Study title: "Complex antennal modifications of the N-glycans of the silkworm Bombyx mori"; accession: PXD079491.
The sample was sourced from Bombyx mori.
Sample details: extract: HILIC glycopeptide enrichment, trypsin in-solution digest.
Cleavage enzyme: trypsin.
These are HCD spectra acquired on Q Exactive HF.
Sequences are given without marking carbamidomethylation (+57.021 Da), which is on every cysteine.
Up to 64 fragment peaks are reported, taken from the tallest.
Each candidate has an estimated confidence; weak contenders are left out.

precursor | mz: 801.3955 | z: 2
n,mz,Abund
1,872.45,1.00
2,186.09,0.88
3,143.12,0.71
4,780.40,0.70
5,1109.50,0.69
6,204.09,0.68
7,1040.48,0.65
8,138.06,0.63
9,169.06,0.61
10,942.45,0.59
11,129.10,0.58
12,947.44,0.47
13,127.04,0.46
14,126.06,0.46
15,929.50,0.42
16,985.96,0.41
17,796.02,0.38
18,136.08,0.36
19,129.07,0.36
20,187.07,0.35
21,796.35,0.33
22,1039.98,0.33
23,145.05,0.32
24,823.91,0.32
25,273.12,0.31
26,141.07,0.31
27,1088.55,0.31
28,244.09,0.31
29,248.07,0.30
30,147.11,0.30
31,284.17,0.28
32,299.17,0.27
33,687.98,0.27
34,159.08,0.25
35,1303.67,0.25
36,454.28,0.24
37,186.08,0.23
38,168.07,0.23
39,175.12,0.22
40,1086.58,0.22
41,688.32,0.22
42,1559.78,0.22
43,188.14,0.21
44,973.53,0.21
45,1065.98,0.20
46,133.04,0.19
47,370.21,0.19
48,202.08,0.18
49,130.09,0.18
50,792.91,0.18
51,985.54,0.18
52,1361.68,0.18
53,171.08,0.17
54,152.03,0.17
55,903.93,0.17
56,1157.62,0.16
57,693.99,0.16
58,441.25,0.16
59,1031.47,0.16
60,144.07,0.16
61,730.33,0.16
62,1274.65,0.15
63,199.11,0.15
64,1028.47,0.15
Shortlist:
- NSDQATLPDNTVAQK	fairly high
Modifications: none | Formula: C65H108N20O27 | Neutral mass: 1600.776 Da
Fragment annotation:
129.10,y1-H2O
130.09,y1-NH3
147.11,y1
202.08,b2
730.33,b7
872.45,y8
985.54,y9
1086.58,y10
1157.62,y11